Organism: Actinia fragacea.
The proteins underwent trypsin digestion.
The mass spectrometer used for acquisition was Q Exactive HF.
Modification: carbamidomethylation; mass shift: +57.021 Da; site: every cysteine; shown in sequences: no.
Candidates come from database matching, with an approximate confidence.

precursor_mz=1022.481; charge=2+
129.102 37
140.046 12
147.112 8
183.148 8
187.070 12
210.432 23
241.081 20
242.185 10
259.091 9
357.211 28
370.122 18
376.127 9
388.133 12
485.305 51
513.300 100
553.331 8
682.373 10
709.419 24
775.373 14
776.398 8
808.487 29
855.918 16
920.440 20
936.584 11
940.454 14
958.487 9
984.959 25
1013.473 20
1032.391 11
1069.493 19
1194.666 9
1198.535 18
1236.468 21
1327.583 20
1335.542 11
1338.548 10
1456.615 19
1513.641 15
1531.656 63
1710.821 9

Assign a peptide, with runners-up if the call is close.
KLDGVPVVKEEEEEEEEG - 0.99

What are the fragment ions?
513.300 b5, 1531.656 y13, 485.305 a5, 808.487 b8, 357.211 b3, 984.959 b17²⁺, 709.419 b7, 1236.468 y10, 241.081 internal EE-H2O, 920.440 b16²⁺, 1013.473 precursor-H2O²⁺, 370.122 internal EEE-H2O, 855.918 b15²⁺, 1513.641 y13-H2O, 388.133 internal EEE, 187.070 y2-H2O, 936.584 b9, 1335.542 y11, 682.373 internal PVVKEE, 242.185 b2, 259.091 internal EE, 1710.821 b15, 1194.666 b11, 553.331 internal PVVKE

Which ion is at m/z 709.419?
Ion: b7. m/z: 709.419. Corresponds to the first 7 residues (KLDGVPV), charge 1+.

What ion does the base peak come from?
The peak at m/z 513.300 is assigned to b5, which represents the first 5 residues (KLDGV), charge 1+.

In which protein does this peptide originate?
Dynein axonemal light chain 1 (LOC116297538, A0A6P8I1M7, Actinia tenebrosa), residues 175 to 192.

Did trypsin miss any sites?
Total missed: 2 (after K1 and K9).